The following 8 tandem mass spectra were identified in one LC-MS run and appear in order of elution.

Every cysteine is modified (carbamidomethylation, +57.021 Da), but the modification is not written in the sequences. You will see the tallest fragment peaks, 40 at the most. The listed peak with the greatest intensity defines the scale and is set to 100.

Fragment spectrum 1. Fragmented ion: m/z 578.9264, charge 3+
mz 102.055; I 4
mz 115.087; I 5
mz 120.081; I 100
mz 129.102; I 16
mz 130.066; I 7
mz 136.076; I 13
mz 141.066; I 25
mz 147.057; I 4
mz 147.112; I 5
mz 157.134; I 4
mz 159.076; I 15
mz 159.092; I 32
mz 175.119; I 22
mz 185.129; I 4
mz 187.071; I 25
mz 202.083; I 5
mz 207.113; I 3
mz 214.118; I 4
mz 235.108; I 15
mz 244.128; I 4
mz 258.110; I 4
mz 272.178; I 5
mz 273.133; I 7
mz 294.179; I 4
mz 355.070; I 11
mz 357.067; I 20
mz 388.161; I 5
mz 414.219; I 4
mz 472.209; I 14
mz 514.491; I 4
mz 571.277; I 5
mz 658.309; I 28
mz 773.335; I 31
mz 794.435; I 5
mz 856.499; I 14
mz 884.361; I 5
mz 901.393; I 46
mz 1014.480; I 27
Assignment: ADFSNWLQDSVCHR
Confidence in the match: 0.99
Alternative assignments: -
What each peak is:
mz 102.055; I 4; assignment unassigned
mz 115.087; I 5; assignment unassigned
mz 120.081; I 100; assignment immonium F
mz 129.102; I 16; assignment unassigned
mz 130.066; I 7; assignment unassigned
mz 136.076; I 13; assignment unassigned
mz 141.066; I 25; assignment unassigned
mz 147.057; I 4; assignment unassigned
mz 147.112; I 5; assignment unassigned
mz 157.134; I 4; assignment unassigned
mz 159.076; I 15; assignment a2
mz 159.092; I 32; assignment immonium W
mz 175.119; I 22; assignment y1
mz 185.129; I 4; assignment unassigned
mz 187.071; I 25; assignment b2
mz 202.083; I 5; assignment SN internal
mz 207.113; I 3; assignment FS-CO internal
mz 214.118; I 4; assignment unassigned
mz 235.108; I 15; assignment FS internal
mz 244.128; I 4; assignment unassigned
mz 258.110; I 4; assignment unassigned
mz 272.178; I 5; assignment unassigned
mz 273.133; I 7; assignment unassigned
mz 294.179; I 4; assignment unassigned
mz 355.070; I 11; assignment unassigned
mz 357.067; I 20; assignment unassigned
mz 388.161; I 5; assignment SNW internal
mz 414.219; I 4; assignment unassigned
mz 472.209; I 14; assignment y3
mz 514.491; I 4; assignment unassigned
mz 571.277; I 5; assignment y4
mz 658.309; I 28; assignment y5
mz 773.335; I 31; assignment y6
mz 794.435; I 5; assignment unassigned
mz 856.499; I 14; assignment unassigned
mz 884.361; I 5; assignment y7-NH3
mz 901.393; I 46; assignment y7
mz 1014.480; I 27; assignment y8

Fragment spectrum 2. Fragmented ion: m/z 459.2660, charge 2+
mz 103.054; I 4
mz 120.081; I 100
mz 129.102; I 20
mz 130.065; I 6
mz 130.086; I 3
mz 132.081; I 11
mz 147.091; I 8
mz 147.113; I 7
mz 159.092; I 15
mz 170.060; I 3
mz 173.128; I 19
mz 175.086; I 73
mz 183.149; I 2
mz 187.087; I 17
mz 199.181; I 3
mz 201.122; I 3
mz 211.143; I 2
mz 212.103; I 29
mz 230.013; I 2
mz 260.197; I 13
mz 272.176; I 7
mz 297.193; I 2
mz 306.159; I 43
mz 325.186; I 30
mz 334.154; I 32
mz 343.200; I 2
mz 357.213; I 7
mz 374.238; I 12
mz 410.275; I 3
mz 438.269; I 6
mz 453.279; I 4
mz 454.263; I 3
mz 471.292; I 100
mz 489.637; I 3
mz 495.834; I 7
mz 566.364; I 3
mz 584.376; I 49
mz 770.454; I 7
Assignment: FWIPNLK
Confidence in the match: 0.99
Alternative assignments: -
What each peak is:
mz 103.054; I 4; assignment unassigned
mz 120.081; I 100; assignment immonium F
mz 129.102; I 20; assignment y1-H2O
mz 130.065; I 6; assignment unassigned
mz 130.086; I 3; assignment y1-NH3
mz 132.081; I 11; assignment unassigned
mz 147.091; I 8; assignment unassigned
mz 147.113; I 7; assignment y1
mz 159.092; I 15; assignment immonium W
mz 170.060; I 3; assignment unassigned
mz 173.128; I 19; assignment unassigned
mz 175.086; I 73; assignment unassigned
mz 183.149; I 2; assignment IP-CO internal
mz 187.087; I 17; assignment unassigned
mz 199.181; I 3; assignment unassigned
mz 201.122; I 3; assignment unassigned
mz 211.143; I 2; assignment IP internal
mz 212.103; I 29; assignment PN internal
mz 230.013; I 2; assignment unassigned
mz 260.197; I 13; assignment y2
mz 272.176; I 7; assignment unassigned
mz 297.193; I 2; assignment unassigned
mz 306.159; I 43; assignment a2
mz 325.186; I 30; assignment IPN internal
mz 334.154; I 32; assignment b2
mz 343.200; I 2; assignment unassigned
mz 357.213; I 7; assignment y3-NH3
mz 374.238; I 12; assignment y3
mz 410.275; I 3; assignment unassigned
mz 438.269; I 6; assignment IPNL internal
mz 453.279; I 4; assignment y4-H2O
mz 454.263; I 3; assignment y4-NH3
mz 471.292; I 100; assignment y4
mz 489.637; I 3; assignment unassigned
mz 495.834; I 7; assignment unassigned
mz 566.364; I 3; assignment unassigned
mz 584.376; I 49; assignment y5
mz 770.454; I 7; assignment y6

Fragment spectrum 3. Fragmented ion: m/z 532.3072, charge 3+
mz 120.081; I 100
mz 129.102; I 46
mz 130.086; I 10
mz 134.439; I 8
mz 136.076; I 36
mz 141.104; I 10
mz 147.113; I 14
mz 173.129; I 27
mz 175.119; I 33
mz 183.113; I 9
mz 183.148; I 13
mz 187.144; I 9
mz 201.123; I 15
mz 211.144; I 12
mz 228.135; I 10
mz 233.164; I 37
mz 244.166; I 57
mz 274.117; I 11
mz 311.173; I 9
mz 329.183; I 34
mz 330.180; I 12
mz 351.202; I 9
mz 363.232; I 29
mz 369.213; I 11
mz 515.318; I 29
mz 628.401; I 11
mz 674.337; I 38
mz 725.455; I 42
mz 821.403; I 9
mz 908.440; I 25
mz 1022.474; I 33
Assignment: LTNLAEIDPLASLPK
Confidence in the match: 0.90
Alternative assignments: -
What each peak is:
mz 120.081; I 100; assignment unassigned
mz 129.102; I 46; assignment y1-H2O
mz 130.086; I 10; assignment y1-NH3
mz 134.439; I 8; assignment unassigned
mz 136.076; I 36; assignment unassigned
mz 141.104; I 10; assignment unassigned
mz 147.113; I 14; assignment y1
mz 173.129; I 27; assignment unassigned
mz 175.119; I 33; assignment unassigned
mz 183.113; I 9; assignment unassigned
mz 183.148; I 13; assignment unassigned
mz 187.144; I 9; assignment a2
mz 201.123; I 15; assignment unassigned
mz 211.144; I 12; assignment unassigned
mz 228.135; I 10; assignment unassigned
mz 233.164; I 37; assignment unassigned
mz 244.166; I 57; assignment y2
mz 274.117; I 11; assignment unassigned
mz 311.173; I 9; assignment b3-H2O
mz 329.183; I 34; assignment b3
mz 330.180; I 12; assignment unassigned
mz 351.202; I 9; assignment unassigned
mz 363.232; I 29; assignment y7²⁺
mz 369.213; I 11; assignment PLAS internal
mz 515.318; I 29; assignment y5
mz 628.401; I 11; assignment y6
mz 674.337; I 38; assignment unassigned
mz 725.455; I 42; assignment y7
mz 821.403; I 9; assignment unassigned
mz 908.440; I 25; assignment unassigned
mz 1022.474; I 33; assignment unassigned

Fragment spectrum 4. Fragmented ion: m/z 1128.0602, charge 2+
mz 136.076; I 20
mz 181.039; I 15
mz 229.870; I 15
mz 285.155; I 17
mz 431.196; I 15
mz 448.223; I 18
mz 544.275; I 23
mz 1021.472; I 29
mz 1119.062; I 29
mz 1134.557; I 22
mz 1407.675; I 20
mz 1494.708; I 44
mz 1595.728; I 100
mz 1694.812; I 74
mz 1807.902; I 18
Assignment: QVGYIVTSCLLNENNDFLR
Confidence in the match: 0.90
Alternative assignments: -
What each peak is:
mz 136.076; I 20; assignment immonium Y
mz 181.039; I 15; assignment unassigned
mz 229.870; I 15; assignment unassigned
mz 285.155; I 17; assignment b3
mz 431.196; I 15; assignment b4-NH3
mz 448.223; I 18; assignment b4
mz 544.275; I 23; assignment b5-NH3
mz 1021.472; I 29; assignment y8
mz 1119.062; I 29; assignment p-H2O²⁺
mz 1134.557; I 22; assignment y9
mz 1407.675; I 20; assignment y11
mz 1494.708; I 44; assignment y12
mz 1595.728; I 100; assignment unassigned
mz 1694.812; I 74; assignment y14
mz 1807.902; I 18; assignment y15

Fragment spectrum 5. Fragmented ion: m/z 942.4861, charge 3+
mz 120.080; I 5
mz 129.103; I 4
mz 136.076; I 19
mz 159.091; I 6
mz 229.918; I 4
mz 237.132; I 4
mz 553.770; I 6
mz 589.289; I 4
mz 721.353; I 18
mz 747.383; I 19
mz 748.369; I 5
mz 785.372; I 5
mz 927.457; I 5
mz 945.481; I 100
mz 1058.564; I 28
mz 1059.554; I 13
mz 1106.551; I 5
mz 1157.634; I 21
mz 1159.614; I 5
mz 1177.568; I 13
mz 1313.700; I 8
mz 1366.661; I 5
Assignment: VHQENIWQAAYTAGVVLPTPITTCR
Confidence in the match: 0.90
Alternative assignments: -
What each peak is:
mz 120.080; I 5; assignment unassigned
mz 129.103; I 4; assignment unassigned
mz 136.076; I 19; assignment immonium Y
mz 159.091; I 6; assignment immonium W
mz 229.918; I 4; assignment unassigned
mz 237.132; I 4; assignment b2
mz 553.770; I 6; assignment b9²⁺
mz 589.289; I 4; assignment b10²⁺
mz 721.353; I 18; assignment b6
mz 747.383; I 19; assignment y6
mz 748.369; I 5; assignment unassigned
mz 785.372; I 5; assignment b14²⁺
mz 927.457; I 5; assignment y8-H2O
mz 945.481; I 100; assignment y8
mz 1058.564; I 28; assignment y9
mz 1059.554; I 13; assignment unassigned
mz 1106.551; I 5; assignment b9
mz 1157.634; I 21; assignment y10
mz 1159.614; I 5; assignment unassigned
mz 1177.568; I 13; assignment b10
mz 1313.700; I 8; assignment y12
mz 1366.661; I 5; assignment unassigned

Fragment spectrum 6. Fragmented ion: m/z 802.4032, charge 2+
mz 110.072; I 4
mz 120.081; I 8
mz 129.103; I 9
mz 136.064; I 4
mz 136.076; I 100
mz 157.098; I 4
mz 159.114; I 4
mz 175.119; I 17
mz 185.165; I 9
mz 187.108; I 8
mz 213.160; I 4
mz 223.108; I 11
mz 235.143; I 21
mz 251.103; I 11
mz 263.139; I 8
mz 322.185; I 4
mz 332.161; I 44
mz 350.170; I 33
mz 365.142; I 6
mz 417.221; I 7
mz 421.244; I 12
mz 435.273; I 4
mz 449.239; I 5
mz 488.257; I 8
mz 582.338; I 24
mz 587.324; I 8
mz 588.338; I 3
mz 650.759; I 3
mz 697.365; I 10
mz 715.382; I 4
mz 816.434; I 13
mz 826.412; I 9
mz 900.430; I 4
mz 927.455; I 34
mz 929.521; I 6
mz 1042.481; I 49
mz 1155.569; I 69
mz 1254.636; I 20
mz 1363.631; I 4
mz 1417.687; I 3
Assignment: VSYVLDTEDFLFR
Confidence in the match: 0.99
Alternative assignments: -
What each peak is:
mz 110.072; I 4; assignment unassigned
mz 120.081; I 8; assignment immonium F
mz 129.103; I 9; assignment unassigned
mz 136.064; I 4; assignment unassigned
mz 136.076; I 100; assignment immonium Y
mz 157.098; I 4; assignment unassigned
mz 159.114; I 4; assignment a2
mz 175.119; I 17; assignment y1
mz 185.165; I 9; assignment VL-CO internal
mz 187.108; I 8; assignment b2
mz 213.160; I 4; assignment VL internal
mz 223.108; I 11; assignment SY-CO internal
mz 235.143; I 21; assignment YV-CO internal
mz 251.103; I 11; assignment SY internal
mz 263.139; I 8; assignment YV internal
mz 322.185; I 4; assignment y2
mz 332.161; I 44; assignment b3-H2O
mz 350.170; I 33; assignment b3
mz 365.142; I 6; assignment unassigned
mz 417.221; I 7; assignment unassigned
mz 421.244; I 12; assignment a4
mz 435.273; I 4; assignment y3
mz 449.239; I 5; assignment b4
mz 488.257; I 8; assignment unassigned
mz 582.338; I 24; assignment y4
mz 587.324; I 8; assignment unassigned
mz 588.338; I 3; assignment unassigned
mz 650.759; I 3; assignment unassigned
mz 697.365; I 10; assignment y5
mz 715.382; I 4; assignment unassigned
mz 816.434; I 13; assignment unassigned
mz 826.412; I 9; assignment y6
mz 900.430; I 4; assignment unassigned
mz 927.455; I 34; assignment y7
mz 929.521; I 6; assignment unassigned
mz 1042.481; I 49; assignment y8
mz 1155.569; I 69; assignment y9
mz 1254.636; I 20; assignment y10
mz 1363.631; I 4; assignment unassigned
mz 1417.687; I 3; assignment y11

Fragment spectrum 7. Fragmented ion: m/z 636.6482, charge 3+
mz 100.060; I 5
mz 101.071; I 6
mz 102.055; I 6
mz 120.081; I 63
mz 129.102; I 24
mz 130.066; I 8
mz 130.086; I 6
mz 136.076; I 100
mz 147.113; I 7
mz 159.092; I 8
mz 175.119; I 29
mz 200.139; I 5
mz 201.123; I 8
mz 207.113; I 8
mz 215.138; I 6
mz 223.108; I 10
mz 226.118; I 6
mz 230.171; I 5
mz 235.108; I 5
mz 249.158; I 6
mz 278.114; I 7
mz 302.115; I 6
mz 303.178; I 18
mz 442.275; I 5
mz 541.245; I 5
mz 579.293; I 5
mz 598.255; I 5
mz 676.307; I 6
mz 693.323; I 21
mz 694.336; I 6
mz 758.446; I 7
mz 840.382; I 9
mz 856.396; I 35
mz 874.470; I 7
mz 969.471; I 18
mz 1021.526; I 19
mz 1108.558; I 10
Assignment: IEGPAAWDVLYNFEQR
Confidence in the match: 0.90
Alternative assignments: -
What each peak is:
mz 100.060; I 5; assignment unassigned
mz 101.071; I 6; assignment immonium Q
mz 102.055; I 6; assignment immonium E
mz 120.081; I 63; assignment immonium F
mz 129.102; I 24; assignment unassigned
mz 130.066; I 8; assignment unassigned
mz 130.086; I 6; assignment unassigned
mz 136.076; I 100; assignment immonium Y
mz 147.113; I 7; assignment unassigned
mz 159.092; I 8; assignment immonium W
mz 175.119; I 29; assignment y1
mz 200.139; I 5; assignment unassigned
mz 201.123; I 8; assignment unassigned
mz 207.113; I 8; assignment unassigned
mz 215.138; I 6; assignment a2
mz 223.108; I 10; assignment unassigned
mz 226.118; I 6; assignment GPA internal
mz 230.171; I 5; assignment unassigned
mz 235.108; I 5; assignment unassigned
mz 249.158; I 6; assignment unassigned
mz 278.114; I 7; assignment YN internal
mz 302.115; I 6; assignment WD internal
mz 303.178; I 18; assignment y2
mz 442.275; I 5; assignment unassigned
mz 541.245; I 5; assignment unassigned
mz 579.293; I 5; assignment y4
mz 598.255; I 5; assignment unassigned
mz 676.307; I 6; assignment y5-NH3
mz 693.323; I 21; assignment y5
mz 694.336; I 6; assignment unassigned
mz 758.446; I 7; assignment unassigned
mz 840.382; I 9; assignment b8
mz 856.396; I 35; assignment y6
mz 874.470; I 7; assignment unassigned
mz 969.471; I 18; assignment y7
mz 1021.526; I 19; assignment unassigned
mz 1108.558; I 10; assignment unassigned

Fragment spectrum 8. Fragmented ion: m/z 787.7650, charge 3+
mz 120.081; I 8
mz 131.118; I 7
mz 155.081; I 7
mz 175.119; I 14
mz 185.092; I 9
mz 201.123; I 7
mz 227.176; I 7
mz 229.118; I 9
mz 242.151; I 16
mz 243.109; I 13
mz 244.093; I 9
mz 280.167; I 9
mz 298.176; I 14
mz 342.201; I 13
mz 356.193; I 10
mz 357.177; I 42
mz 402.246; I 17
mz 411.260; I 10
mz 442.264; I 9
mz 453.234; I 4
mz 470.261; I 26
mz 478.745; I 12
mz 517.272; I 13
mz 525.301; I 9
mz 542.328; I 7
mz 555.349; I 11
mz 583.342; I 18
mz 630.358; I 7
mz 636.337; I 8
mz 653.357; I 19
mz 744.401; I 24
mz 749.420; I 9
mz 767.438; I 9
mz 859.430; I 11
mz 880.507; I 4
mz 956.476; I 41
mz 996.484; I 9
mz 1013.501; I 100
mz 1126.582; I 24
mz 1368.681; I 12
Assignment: LQDLLPSIINQLGPDNLDNLR
Confidence in the match: 0.99
Alternative assignments: -
What each peak is:
mz 120.081; I 8; assignment unassigned
mz 131.118; I 7; assignment unassigned
mz 155.081; I 7; assignment GP internal
mz 175.119; I 14; assignment y1
mz 185.092; I 9; assignment PS internal
mz 201.123; I 7; assignment SI internal
mz 227.176; I 7; assignment LL internal
mz 229.118; I 9; assignment DL internal
mz 242.151; I 16; assignment b2
mz 243.109; I 13; assignment NQ internal
mz 244.093; I 9; assignment QD internal
mz 280.167; I 9; assignment LPS-H2O internal
mz 298.176; I 14; assignment LPS internal
mz 342.201; I 13; assignment DLL internal
mz 356.193; I 10; assignment INQ internal
mz 357.177; I 42; assignment b3
mz 402.246; I 17; assignment y3
mz 411.260; I 10; assignment LLPS internal
mz 442.264; I 9; assignment a4
mz 453.234; I 4; assignment b4-NH3
mz 470.261; I 26; assignment b4
mz 478.745; I 12; assignment y8²⁺
mz 517.272; I 13; assignment y4
mz 525.301; I 9; assignment PSIIN internal
mz 542.328; I 7; assignment unassigned
mz 555.349; I 11; assignment a5
mz 583.342; I 18; assignment b5
mz 630.358; I 7; assignment y5
mz 636.337; I 8; assignment unassigned
mz 653.357; I 19; assignment PSIINQ internal
mz 744.401; I 24; assignment y6
mz 749.420; I 9; assignment b7-H2O
mz 767.438; I 9; assignment b7
mz 859.430; I 11; assignment y7
mz 880.507; I 4; assignment b8
mz 956.476; I 41; assignment y8
mz 996.484; I 9; assignment y9-NH3
mz 1013.501; I 100; assignment y9
mz 1126.582; I 24; assignment y10
mz 1368.681; I 12; assignment y12

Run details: The sample was digested using trypsin. Analysis was carried out on Q Exactive.